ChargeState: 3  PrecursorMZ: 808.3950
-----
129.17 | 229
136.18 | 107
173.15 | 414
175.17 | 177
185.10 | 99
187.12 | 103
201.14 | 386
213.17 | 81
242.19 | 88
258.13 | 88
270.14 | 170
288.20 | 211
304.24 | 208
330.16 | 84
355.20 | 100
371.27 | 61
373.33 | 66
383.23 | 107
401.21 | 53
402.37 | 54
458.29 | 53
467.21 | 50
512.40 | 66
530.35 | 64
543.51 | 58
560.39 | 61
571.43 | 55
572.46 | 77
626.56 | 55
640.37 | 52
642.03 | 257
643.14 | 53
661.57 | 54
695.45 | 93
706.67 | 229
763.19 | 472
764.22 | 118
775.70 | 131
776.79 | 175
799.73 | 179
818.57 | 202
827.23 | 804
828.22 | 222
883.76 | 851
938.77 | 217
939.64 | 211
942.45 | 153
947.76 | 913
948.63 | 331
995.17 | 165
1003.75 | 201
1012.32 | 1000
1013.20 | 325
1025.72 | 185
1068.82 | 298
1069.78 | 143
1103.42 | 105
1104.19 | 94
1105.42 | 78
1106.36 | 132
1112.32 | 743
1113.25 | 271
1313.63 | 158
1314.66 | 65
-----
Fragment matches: 136.18 (Imm-Y) | 173.15 (a2) | 175.17 (y1) | 201.14 (b2) | 270.14 (b3-H2O) | 288.20 (b3) | 304.24 (y2) | 373.33 (a4) | 383.23 (b4-H2O) | 512.40 (b5-H2O) | 560.39 (y9 2+) | 571.43 (b10 2+) | 640.37 (b6-H2O) | 642.03 (y10 2+) | 706.67 (y11 2+) | 763.19 (y12 2+) | 827.23 (y13 2+) | 883.76 (y14 2+) | 947.76 (y15 2+) | 1003.75 (b17 2+) | 1012.32 (y16 2+) | 1068.82 (y17 2+) | 1112.32 (y18 2+)
Ranking: {"AESLEQLQLEYTSVREENER": 0.99}
Formula: C101H163N29O40
Monoisotopic mass: 2422.1612 Da
Explained intensity: 60%
Bonds covered: 13 of 19
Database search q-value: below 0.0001
Organism: Mus musculus
Observed mass: 2422.163 Da
Residues whose order the peaks leave open: A1-E2, T12-E17

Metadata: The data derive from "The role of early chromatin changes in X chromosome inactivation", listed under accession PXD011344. The specimen is from Mus musculus. Conditions of this sample: strain: TX1072 female embryonic stem cell line or derived clone; material: embryonic stem cell nuclear extract; extract: anti-FLAG immunoprecipitation, on-bead digest. The digestion used trypsin. MS instrument: Orbitrap Fusion | fragmentation: HCD. Fragments were measured at unit resolution, so match them within 0.5 m/z.